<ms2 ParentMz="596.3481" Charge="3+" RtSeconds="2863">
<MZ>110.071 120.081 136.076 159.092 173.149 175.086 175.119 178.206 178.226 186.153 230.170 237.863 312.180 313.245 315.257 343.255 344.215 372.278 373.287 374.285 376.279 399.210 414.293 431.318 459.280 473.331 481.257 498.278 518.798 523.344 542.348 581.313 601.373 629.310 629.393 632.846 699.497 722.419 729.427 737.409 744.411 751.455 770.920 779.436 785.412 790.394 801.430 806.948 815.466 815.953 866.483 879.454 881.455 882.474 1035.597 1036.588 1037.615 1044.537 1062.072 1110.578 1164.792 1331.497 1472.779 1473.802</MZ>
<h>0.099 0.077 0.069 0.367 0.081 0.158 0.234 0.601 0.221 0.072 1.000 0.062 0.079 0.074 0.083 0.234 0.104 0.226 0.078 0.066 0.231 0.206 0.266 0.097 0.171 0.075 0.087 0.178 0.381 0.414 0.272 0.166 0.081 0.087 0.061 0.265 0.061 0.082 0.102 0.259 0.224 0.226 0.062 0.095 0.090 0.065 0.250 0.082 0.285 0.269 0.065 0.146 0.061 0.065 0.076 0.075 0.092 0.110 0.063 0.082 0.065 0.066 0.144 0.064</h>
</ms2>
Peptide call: (tmt)-NGK(tmt)YDLDFK(tmt)
Estimated confidence: 0.99
Calculated monoisotopic mass: 1786.0234 Da | Precursor mass error: -0.5 ppm | Matched intensity: 29% | Bonds covered: 5 of 8 | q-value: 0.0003 | Protein match: Beta-enolase (Eno3, P21550) | Residues: 254-262 | Organism: Mus musculus | Order not shown by the fragments: G2-Y4, L6-D7
Matched peaks: 120.081 Imm-F; 136.076 Imm-Y; 230.170 tag ion; 344.215 b1; 376.279 y1; 518.798 b5^2+; 523.344 y2; 632.846 b7^2+; 722.419 y8^2+; 751.455 y4; 866.483 y5; 1036.588 b5

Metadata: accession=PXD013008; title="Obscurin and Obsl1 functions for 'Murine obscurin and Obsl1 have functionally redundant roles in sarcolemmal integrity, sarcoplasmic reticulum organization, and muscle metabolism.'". Organism of origin: Mus musculus. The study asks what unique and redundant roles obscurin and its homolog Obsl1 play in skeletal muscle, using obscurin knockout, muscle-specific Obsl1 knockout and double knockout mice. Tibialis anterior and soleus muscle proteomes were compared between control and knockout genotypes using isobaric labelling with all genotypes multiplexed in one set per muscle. Experimental condition: run type: fraction series; material: tibialis anterior muscle. Digestion protease: trypsin. Precursors were fragmented using HCD; instrument: LTQ Orbitrap Elite.